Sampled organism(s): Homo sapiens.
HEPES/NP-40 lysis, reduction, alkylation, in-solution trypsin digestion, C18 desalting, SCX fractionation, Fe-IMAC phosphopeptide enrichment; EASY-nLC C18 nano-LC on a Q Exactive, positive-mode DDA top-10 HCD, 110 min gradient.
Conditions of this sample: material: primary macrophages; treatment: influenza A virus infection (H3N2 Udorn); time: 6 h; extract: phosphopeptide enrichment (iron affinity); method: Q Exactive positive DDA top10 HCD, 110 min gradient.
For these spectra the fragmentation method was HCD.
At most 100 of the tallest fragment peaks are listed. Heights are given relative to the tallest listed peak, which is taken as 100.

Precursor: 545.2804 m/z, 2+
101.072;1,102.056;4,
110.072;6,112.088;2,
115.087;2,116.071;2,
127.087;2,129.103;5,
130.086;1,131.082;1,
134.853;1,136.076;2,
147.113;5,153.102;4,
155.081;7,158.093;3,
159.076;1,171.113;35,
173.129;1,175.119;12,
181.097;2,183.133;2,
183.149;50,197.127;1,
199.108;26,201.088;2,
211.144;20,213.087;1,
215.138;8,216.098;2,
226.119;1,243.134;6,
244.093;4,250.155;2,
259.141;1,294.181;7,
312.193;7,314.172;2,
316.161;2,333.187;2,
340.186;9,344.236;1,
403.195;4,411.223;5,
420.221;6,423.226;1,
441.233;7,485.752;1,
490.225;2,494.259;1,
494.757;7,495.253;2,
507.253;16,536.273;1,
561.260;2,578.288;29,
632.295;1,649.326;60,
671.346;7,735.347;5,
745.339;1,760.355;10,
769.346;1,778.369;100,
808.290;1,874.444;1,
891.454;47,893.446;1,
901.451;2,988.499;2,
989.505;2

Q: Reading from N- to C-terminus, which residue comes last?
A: R = arginine.

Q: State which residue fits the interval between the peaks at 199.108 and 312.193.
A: That is a gap of 113.085, so it matches leucine or isoleucine (L/I) (residue mass 113.084).

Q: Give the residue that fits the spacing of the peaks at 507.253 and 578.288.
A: The peaks are 71.035 apart, matching alanine (A) with residue mass 71.037.

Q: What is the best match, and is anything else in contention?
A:
1) TPIEAASSGTR (confident, 99%)

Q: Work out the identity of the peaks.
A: Imm-E (102.056), Imm-R-NH3 (112.088), int AS-CO (131.082), y_1-NH3 (158.093), int AS (159.076), a_2 (171.113), y_1 (175.119), b_2-H2O (181.097), int PI-CO (183.149), b_2 (199.108), int EA (201.088), int PI (211.144), int IE-CO (215.138), int IE (243.134), y_2-NH3 (259.141), b_3-H2O (294.181), b_3 (312.193), int IEA (314.172), y_3-NH3 (316.161), y_3 (333.187), int PIE (340.186), y_4-NH3 (403.195), int PIEA (411.223), y_4 (420.221), b_4-H2O (423.226), b_4 (441.233), y_10-H2O^2 (485.752), y_5-NH3 (490.225), b_5-H2O (494.259), y_10^2 (494.757), y_5 (507.253), prec-H2O^2 (536.273), y_6-NH3 (561.260), y_6 (578.288), y_7-NH3 (632.295), y_7 (649.326), y_8-H2O (760.355), y_8 (778.369), y_9 (891.454), y_10 (988.499), y_10+i (989.505)

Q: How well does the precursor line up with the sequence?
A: The calculated m/z is 545.2804, so the error is 0.0 ppm.

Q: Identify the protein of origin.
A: Hematopoietic lineage cell-specific protein (HCLS1, P14317), residues 226 to 236.

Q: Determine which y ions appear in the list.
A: y1, y3, y4, y5, y6, y7, y8, y9 and y10.

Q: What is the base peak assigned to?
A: m/z 778.369 = y_8; the last 8 residues (EAASSGTR), charge 1+.